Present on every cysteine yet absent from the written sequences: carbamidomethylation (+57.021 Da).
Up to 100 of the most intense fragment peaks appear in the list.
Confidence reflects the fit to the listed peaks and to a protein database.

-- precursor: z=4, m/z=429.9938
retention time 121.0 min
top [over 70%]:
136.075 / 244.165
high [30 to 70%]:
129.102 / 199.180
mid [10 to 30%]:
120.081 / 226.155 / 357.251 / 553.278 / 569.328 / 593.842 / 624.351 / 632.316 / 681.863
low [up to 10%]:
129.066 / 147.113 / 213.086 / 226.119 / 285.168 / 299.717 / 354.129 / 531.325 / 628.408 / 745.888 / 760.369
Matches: {"LLGADGEYGKDLKLPK": "very strong, 99%"}
Molecular formula: C78H129N19O24
Monoisotopic mass: 1715.9458 Da
Error: +0.2 ppm
Intensity explained: 73%
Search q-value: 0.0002
Species: Pseudomonas putida
Observed mass: 1715.946 Da
Order not shown by the fragments: G3-A4, G6-E7, Y8-D11, L12-K13
Fragment assignments: internal-GA (129.07), y1-H2O (129.10), imm Y (136.08), y1 (147.11), a2 (199.18), y2-H2O (226.16), y2 (244.17), y5(2+) (299.72), y3 (357.25), y9(2+) (531.33), y11(2+) (624.35), y12(2+) (681.86), y14(2+) (745.89)

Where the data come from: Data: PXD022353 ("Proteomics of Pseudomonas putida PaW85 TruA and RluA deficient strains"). Sample: Pseudomonas putida KT2440. Digestion enzyme: trypsin. Mass spectrometer used: LTQ Orbitrap XL.